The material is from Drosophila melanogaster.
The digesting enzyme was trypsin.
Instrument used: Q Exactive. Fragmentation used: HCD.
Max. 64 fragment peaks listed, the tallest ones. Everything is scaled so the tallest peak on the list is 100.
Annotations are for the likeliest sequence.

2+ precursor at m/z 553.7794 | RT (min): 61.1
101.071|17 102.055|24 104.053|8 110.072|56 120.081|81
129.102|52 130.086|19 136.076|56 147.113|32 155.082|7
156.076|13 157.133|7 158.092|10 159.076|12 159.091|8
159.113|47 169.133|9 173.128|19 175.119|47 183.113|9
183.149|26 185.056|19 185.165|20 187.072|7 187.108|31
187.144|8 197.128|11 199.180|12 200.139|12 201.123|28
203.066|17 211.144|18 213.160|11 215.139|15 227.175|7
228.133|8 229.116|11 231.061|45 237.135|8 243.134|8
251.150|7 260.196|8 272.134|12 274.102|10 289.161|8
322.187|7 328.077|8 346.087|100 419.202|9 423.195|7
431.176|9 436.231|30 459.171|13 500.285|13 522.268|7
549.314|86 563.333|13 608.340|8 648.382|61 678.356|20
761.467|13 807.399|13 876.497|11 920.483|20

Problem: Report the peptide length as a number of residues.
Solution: A total of 9 residues.

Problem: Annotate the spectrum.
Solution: 175.119 y1; 289.161 y2; 436.231 y3; 549.314 y4; 648.382 y5; 761.467 y6; 876.497 y7; 231.061 b2; 346.087 b3; 459.171 b4; 158.092 y1-NH3; 272.134 y2-NH3; 419.202 y3-NH3; 328.077 b3-H2O; 203.066 a2; 431.176 a4; 185.165 internal-LV-CO; 201.123 internal-DL-CO; 213.160 internal-LV; 229.116 internal-DL; 120.081 imm. F

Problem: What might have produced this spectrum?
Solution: DDDLVIFNR (99%)

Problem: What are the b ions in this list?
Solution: b2, b3 and b4.

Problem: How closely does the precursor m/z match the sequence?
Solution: The calculated m/z equals 553.7775; accordingly, the error equals +3.5 ppm.

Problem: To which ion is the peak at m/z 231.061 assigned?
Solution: m/z 231.061: b2, the first 2 residues (DD), charge 1+.